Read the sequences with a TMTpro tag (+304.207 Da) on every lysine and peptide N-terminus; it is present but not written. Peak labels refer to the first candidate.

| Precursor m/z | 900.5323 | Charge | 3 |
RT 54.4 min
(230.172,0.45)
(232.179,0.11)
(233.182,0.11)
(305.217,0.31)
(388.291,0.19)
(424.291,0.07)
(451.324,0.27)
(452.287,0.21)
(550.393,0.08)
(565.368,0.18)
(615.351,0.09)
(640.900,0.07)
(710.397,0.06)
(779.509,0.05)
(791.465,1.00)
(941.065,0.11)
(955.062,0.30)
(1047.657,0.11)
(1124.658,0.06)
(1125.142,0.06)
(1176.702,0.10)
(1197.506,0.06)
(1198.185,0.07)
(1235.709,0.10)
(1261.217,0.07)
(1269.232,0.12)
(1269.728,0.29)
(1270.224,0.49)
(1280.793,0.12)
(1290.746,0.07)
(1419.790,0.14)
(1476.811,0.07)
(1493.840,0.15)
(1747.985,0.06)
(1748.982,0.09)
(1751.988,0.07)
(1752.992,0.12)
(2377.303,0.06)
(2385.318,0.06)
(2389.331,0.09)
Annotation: y1 +K (451.32) | y2 +N (565.37) | y4 +PE (791.47) | y6 +GK (1280.79) | y6²⁺ (640.90) | y11²⁺ (1124.66) | b1 +F (452.29) | b2 +Y (615.35) | b3 +K (1047.66) | b4 +E (1176.70) | b5 +N (1290.75) | b6 +E (1419.79) | b6²⁺ (710.40) | b7 +G (1476.81) | b8²⁺ +K (955.06) | b11²⁺ +PEN (1125.14) | a1 (424.29) | tag ion (305.22)
Best candidate: FYKENEGKPENK
P(correct): 99%
Other candidates: none
Mods: only the fixed ones
Formula: C98[13C]28H199N21[15N]8O34
Precursor mass error: +11.6 ppm
Observed mass: 2698.575 Da

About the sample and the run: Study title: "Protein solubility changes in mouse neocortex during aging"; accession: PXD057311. The sample derives from Mus musculus. The sample: run type: fraction series; material: neocortex; fraction: basic pH fraction 20. Proteolytic enzyme: trypsin. The measurements used Orbitrap Exploris 480 as the mass spectrometer and HCD for fragmentation.